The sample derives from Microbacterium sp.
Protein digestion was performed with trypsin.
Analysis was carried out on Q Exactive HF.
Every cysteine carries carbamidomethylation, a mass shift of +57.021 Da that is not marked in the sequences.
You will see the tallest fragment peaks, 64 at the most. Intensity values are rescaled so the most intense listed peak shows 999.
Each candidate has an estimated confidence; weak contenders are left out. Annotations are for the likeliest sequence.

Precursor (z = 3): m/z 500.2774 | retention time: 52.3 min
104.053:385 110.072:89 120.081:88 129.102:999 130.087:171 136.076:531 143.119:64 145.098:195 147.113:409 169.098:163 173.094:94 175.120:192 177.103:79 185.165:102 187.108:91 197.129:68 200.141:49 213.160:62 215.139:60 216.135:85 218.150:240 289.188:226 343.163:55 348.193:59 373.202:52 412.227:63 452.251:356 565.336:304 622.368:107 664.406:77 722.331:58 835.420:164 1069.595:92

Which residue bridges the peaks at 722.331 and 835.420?
The separation is 113.089, consistent with leucine or isoleucine (L/I) at residue mass 113.084.

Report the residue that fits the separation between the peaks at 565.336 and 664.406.
gap=99.070; residue=valine (V); residue mass=99.068

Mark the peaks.
129.10 y(1)-H2O
136.08 immonium Y
147.11 y(1)
452.25 y(4)
565.34 y(5)
218.15 y(2)
289.19 y(3)
145.10 y(3)++
130.09 y(1)-NH3
835.42 b(7)
185.17 int(LV-CO)
1069.60 y(9)
187.11 a(2)
216.14 int(SK)
664.41 y(6)
213.16 int(LV)
348.19 int(IYA)
722.33 b(6)
200.14 y(2)-H2O

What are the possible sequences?
VDSKYELVIYAAK
Assignment confidence: 0.99

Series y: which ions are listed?
y1, y2, y3, y4, y5, y6 and y9.